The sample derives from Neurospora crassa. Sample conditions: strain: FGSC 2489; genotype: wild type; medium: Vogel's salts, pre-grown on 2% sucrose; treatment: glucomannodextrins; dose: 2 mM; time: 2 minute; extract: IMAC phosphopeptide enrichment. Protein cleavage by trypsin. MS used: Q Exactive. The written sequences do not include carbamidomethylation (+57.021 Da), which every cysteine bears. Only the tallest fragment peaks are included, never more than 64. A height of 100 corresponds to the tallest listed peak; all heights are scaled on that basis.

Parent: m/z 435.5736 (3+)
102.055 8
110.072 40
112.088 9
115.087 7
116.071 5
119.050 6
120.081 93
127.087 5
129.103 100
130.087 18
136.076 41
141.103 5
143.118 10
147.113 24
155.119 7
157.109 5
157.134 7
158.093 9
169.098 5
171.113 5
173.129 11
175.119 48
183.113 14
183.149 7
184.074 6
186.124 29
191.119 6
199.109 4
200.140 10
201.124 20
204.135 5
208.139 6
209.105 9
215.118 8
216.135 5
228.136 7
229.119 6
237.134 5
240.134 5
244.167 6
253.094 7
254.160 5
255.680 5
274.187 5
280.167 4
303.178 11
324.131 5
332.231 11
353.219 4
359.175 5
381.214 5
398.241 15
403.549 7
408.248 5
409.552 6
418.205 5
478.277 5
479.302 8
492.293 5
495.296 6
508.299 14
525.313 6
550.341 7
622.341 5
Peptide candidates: {"LNIDNINPHVR": "98%"}
Molecular formula: C56H93N19O17; Theoretical neutral mass: 1303.6997 Da; Error: -0.5 ppm; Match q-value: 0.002; Source protein: Glutamate pyruvate transaminase (ala, Q7RZ96); Residues: 89-99; Residues whose order the peaks leave open: L1-N2, I3-I6, P8-H9
Labelled peaks: y1 = 175.119 | y2 = 274.187 | y4 = 508.299 | y5 = 622.341 | b2 = 228.136 | y1-H2O = 157.109 | y1-NH3 = 158.093 | a2 = 200.140 | H immonium = 110.072 | R-NH3 immonium = 112.088